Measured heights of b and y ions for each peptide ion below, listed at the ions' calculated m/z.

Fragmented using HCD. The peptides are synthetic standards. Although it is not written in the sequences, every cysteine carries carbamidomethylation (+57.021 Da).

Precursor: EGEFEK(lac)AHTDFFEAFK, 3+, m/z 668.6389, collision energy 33
147.113	76	y1
183.113	5	y3^2
187.071	42	b2
294.181	83	y2
316.114	12	b3
365.218	64	y3
494.261	25	y4
571.269	57	y9^2
606.788	35	y10^2
641.329	23	y5
706.846	100	y11^2
771.367	67	y12^2
788.398	27	y6
820.349	4	b13^2
844.901	55	y13^2
903.425	37	y7
909.423	8	y14^2
937.933	10	y15^2
1004.472	97	y8
1101.485	4	b9
1141.531	51	y9
1212.568	45	y10
1412.684	6	y11

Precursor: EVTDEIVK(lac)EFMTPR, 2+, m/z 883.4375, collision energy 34
175.119	22	y1
229.118	17	b2
272.172	38	y2
330.166	11	b3
373.219	28	y3
445.193	10	b4
504.260	12	y4
558.277	7	b9^2
574.235	15	b5
651.328	39	y5
687.320	7	b6
780.371	45	y6
786.388	3	b7
980.487	78	y7
1079.555	100	y8
1192.639	42	y9
1321.682	19	y10
1436.709	19	y11
1494.703	3	b12
1537.757	26	y12

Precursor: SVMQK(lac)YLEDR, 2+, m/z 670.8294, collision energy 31
175.119	56	y1
187.108	85	b2
290.146	38	y2
318.148	9	b3
348.172	1	y5^2
419.188	38	y3
446.207	4	b4
448.230	7	y6^2
512.259	8	y7^2
532.273	39	y4
577.779	18	y8^2
583.774	1	b9^2
646.323	8	b5
695.336	100	y5
809.386	1	b6
895.452	96	y6
922.470	1	b7
1023.511	55	y7
1051.513	1	b8
1154.551	76	y8
1253.620	1	y9

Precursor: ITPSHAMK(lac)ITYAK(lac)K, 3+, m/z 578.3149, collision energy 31
147.113	47	y1
215.139	85	b2
291.168	3	y4^2
341.692	2	y5^2
347.229	30	y2
399.224	13	b4
418.266	29	y3
469.742	12	b8^2
536.283	6	b5
581.329	36	y4
607.320	1	b6
667.860	35	y10^2
682.377	41	y5
711.376	14	y11^2
759.903	100	y12^2
795.461	26	y6
810.427	17	y13^2
938.476	10	b8
995.577	15	y7
1051.560	1	b9
1126.618	13	y8
1152.608	1	b10
1197.655	19	y9
1334.714	1	y10
1386.709	1	b12

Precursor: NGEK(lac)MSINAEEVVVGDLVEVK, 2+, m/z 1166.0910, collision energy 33
147.113	27	y1
172.072	40	b2
246.181	25	y2
301.114	67	b3
375.224	44	y3
474.292	30	y4
501.230	78	b4
587.376	53	y5
632.271	22	b5
702.403	13	y6
719.303	10	b6
759.425	100	y7
858.493	64	y8
957.562	66	y9
1056.630	24	y10
1185.672	24	y11
1314.715	25	y12
1385.752	21	y13
1499.795	46	y14
1612.879	15	y15
1699.911	18	y16

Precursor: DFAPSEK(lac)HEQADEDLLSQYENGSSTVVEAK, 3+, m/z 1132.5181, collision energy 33
147.113	31	y1
218.150	52	y2
263.103	100	b2
334.140	24	b3
347.193	43	y3
446.261	60	y4
877.463	47	y9
991.505	38	y10
1120.548	47	y11
1283.611	31	y12
1498.702	31	y14

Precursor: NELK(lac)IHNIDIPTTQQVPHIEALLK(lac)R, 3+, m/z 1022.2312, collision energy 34
175.119	10	y1
244.093	13	b2
357.177	10	b3
375.235	2	y2
488.319	2	y3
526.317	9	y8^2
557.293	14	b4
574.843	15	y9^2
575.299	3	b9^2
601.403	2	y4
631.841	2	b10^2
670.377	3	b5
672.440	8	y5
680.367	1	b11^2
801.483	17	y6
802.960	1	y13^2
807.436	7	b6
902.010	7	y15^2
909.473	1	b15^2
914.567	15	y7
921.479	8	b7
958.552	3	y16^2
1034.563	9	b8
1051.626	8	y8
1148.679	100	y9
1198.158	5	y20^2
1247.747	9	y10
1254.700	2	y21^2
1262.674	39	b10
1375.806	7	y11
1460.774	2	b12
1503.864	2	y12
1561.822	2	b13
1689.881	2	b14
1803.012	8	y15
1817.939	2	b15
1917.008	2	b16

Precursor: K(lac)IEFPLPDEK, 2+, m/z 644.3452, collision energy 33
147.113	11	y1
276.155	21	y2
314.207	25	b2
391.182	3	y3
423.224	5	y7^2
443.250	29	b3
488.235	100	y4
590.318	3	b4
601.319	6	y5
687.371	2	b5
698.372	53	y6
800.455	2	b6
845.440	24	y7
974.483	31	y8
1087.567	9	y9

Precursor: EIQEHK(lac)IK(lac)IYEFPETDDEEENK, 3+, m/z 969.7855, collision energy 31
147.113	8	y1
243.134	11	b2
261.156	11	y2
319.151	8	b5^2
390.198	10	y3
490.196	4	y8^2
500.235	2	b4
575.809	89	b8^2
603.244	37	y10^2
632.351	16	b9^2
648.284	19	y5
676.778	18	y11^2
763.310	20	y6
778.404	2	b11^2
837.410	19	b6
851.938	2	b12^2
878.337	18	y7
950.494	46	b7
979.385	21	y8
1108.428	3	y9
1130.536	4	b17^2
1150.610	40	b8
1205.480	100	y10
1263.694	24	b9
1352.549	17	y11
1426.758	5	b10
1555.800	12	b11
1644.655	1	y13
1702.869	6	b12

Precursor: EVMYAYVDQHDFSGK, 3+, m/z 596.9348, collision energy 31
147.113	27	y1
204.134	17	y2
229.118	43	b2
277.134	1	y5^2
291.166	17	y3
345.664	1	y6^2
360.159	4	b3
409.693	3	y7^2
438.235	15	y4
467.207	20	y8^2
516.741	22	y9^2
523.222	1	b4
553.262	16	y5
598.273	100	y10^2
633.791	44	y11^2
690.321	14	y6
715.323	27	y12^2
780.843	10	y13^2
818.379	11	y7
933.406	41	y8
1032.474	24	y9
1195.538	10	y10
1266.575	12	y11
1429.638	1	y12

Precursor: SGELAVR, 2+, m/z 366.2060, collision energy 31
145.061	62	b2
175.119	51	y1
229.658	3	y4^2
274.103	41	b3
274.187	20	y2
294.179	1	y5^2
322.690	6	y6^2
345.224	82	y3
387.187	4	b4
458.225	2	b5
458.309	100	y4
557.293	1	b6
587.351	44	y5
644.373	29	y6

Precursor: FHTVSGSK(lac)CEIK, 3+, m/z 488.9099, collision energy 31
143.071	1	b2^2
147.113	100	y1
260.197	55	y2
285.135	80	b2
286.645	4	b5^2
315.156	3	b6^2
358.672	2	b7^2
386.182	31	b3
389.239	17	y3
447.223	17	y7^2
458.730	4	b8^2
485.251	18	b4
490.740	1	y8^2
538.745	3	b9^2
549.270	2	y4
572.283	10	b5
629.304	23	b6
836.418	7	y6
893.440	13	y7
916.452	5	b8

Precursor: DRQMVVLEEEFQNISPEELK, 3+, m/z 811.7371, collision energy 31
147.113	29	y1
260.197	18	y2
272.135	2	b2
308.171	2	y5^2
315.655	1	b5^2
351.687	4	y6^2
389.239	12	y3
400.194	9	b3
408.229	1	y7^2
421.731	14	b7^2
486.253	12	b8^2
518.282	7	y4
529.280	1	y9^2
531.234	7	b4
550.774	23	b9^2
602.814	2	y10^2
615.295	5	b10^2
615.335	72	y5
630.303	40	b5
667.335	1	y11^2
702.367	100	y6
729.371	62	b6
752.859	2	b12^2
809.880	6	b13^2
815.451	28	y7
842.455	42	b7
866.422	1	b14^2
929.494	41	y8
971.498	37	b8
1057.552	14	y9
1100.541	26	b9
1204.621	19	y10
1229.583	48	b10
1333.663	7	y11
1376.651	8	b11
1462.706	7	y12
1504.710	4	b12
1591.749	1	y13
1618.753	2	b13
1731.837	1	b14
1818.869	1	b15